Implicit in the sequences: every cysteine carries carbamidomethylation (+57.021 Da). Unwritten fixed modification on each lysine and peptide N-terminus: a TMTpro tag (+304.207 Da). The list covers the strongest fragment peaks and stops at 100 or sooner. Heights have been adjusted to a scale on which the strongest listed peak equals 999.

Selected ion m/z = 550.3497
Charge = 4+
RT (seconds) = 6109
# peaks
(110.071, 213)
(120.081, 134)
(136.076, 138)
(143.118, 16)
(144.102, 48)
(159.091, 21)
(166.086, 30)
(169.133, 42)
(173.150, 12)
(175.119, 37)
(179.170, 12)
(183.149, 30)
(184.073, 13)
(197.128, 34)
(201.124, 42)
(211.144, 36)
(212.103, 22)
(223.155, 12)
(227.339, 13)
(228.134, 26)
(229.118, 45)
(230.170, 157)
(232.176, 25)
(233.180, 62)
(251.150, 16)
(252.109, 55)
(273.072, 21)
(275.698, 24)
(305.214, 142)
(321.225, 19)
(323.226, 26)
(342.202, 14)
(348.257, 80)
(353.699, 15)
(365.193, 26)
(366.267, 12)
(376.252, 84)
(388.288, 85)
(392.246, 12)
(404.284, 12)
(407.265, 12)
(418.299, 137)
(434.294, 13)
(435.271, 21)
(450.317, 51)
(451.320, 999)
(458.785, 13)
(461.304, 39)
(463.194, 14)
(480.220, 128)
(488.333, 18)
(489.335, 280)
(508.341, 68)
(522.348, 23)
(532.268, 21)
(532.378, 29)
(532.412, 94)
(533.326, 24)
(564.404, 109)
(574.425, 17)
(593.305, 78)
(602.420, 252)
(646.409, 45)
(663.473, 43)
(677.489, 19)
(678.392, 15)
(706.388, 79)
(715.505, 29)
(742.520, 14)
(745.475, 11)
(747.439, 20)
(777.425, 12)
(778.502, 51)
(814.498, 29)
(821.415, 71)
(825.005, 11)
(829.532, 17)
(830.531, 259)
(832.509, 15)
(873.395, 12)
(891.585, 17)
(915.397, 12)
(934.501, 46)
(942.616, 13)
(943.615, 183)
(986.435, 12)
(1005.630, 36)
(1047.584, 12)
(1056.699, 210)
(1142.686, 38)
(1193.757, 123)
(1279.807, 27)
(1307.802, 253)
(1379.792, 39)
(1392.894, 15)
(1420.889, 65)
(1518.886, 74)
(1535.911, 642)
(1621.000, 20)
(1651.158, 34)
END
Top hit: ALILDIIHNIDIVK
ID confidence: very strong, 99%
PTMs: only the fixed ones; Formula: C90[13C]14H178N20[15N]4O26; Calculated mass: 2197.3695 Da; Bond coverage: 13 of 13; Neutral mass: 2197.370 Da; Order not fixed by the main ion series: none
What each peak is: y1 (451.32) | b11 (1535.91) | b2 (489.34) | b5 (830.53) | b9 (1307.80) | b3 (602.42) | H immonium (110.07) | b7 (1056.70) | b6 (943.62) | intact tag (305.21) | HNID internal (480.22) | b8 (1193.76) | b1 (376.25) | a1 (348.26) | b11-NH3 (1518.89) | b10 (1420.89) | HN internal (252.11) | y4 (778.50) | LD internal (229.12) | y3 (663.47) | LD-CO internal (201.12) | y7 (1142.69) | y6 (1005.63) | b4 (715.51) | y2-H2O (532.38) | a9 (1279.81) | IHN internal (365.19) | NI internal (228.13) | y2^2+ (275.70) | a3 (574.43) | y5 (891.59) | IH internal (251.15) | a10 (1392.89) | ILD internal (342.20) | y1-NH3 (434.29) | IH-CO internal (223.16) | b12^2+ (825.01)

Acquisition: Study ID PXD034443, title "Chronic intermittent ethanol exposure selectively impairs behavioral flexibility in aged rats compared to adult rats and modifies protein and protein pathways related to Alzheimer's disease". Sample species: Rattus norvegicus. Sample conditions: material: hippocampus; time: young adult (8 weeks old at start); tmt mix: ethanol gavage and water gavage rats; fraction: 20. The protease used was trypsin. Instrument used: Q Exactive HF.